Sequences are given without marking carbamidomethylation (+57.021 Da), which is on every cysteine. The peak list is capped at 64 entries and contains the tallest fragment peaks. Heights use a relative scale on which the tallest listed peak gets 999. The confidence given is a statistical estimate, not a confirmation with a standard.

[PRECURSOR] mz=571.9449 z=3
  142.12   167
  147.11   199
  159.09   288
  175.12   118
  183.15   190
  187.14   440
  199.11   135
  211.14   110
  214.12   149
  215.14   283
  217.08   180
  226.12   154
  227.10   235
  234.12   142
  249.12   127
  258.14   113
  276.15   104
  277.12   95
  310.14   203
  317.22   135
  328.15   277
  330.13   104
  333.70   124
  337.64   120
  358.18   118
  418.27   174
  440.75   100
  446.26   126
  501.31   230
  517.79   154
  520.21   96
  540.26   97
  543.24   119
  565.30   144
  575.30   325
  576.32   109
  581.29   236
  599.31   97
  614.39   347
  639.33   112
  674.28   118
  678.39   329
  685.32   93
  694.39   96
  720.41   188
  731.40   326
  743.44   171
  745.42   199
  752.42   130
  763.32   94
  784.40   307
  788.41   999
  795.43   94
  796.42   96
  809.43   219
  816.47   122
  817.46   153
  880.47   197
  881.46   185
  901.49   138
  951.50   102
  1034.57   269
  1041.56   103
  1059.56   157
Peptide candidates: {"FEDQATAAAMLM(ox)TGIK": "very strong"}
Modified residues: oxidation on M12
Chemical formula: C73H120N18O25S2
Monoisotopic mass: 1712.8113 Da
Intensity explained: 25%
Bonds covered: 10 of 15
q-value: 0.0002
Protein: ATP synthase subunit beta (atpD, Q6MGM7)
Protein's organism: Bdellovibrio bacteriovorus
Order taken from the database: F1-E2, D3-Q4, A5-A7, G14-I15
Assignments: 147.11 y(1), 249.12 a(2), 277.12 b(2), 317.22 y(3), 418.27 y(4), 501.31 y(5)-CH4SO, 520.21 b(4), 565.30 y(5), 614.39 y(6)-CH4SO, 674.28 b(6)-H2O, 678.39 y(6), 745.42 y(7)-CH4SO, 763.32 b(7), 809.43 y(7), 816.47 y(8)-CH4SO, 880.47 y(8), 951.50 y(9)
Looks chimeric with: LTPETIGTLGGVEEAVK (3+, m/z 571.98): 215.14 b(2), 446.26 y(4), 575.30 y(5), 731.40 y(7), 788.41 y(8), 901.49 y(9), 1059.56 y(11)

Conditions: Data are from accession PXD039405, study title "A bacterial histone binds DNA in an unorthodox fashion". Sample details: organism: Bdellovibrio bacteriovorus; material: cells; extract: whole cell extract; method: Q Exactive, HCD, 120 min gradient. The digest was prepared with trypsin. Precursors were fragmented using HCD.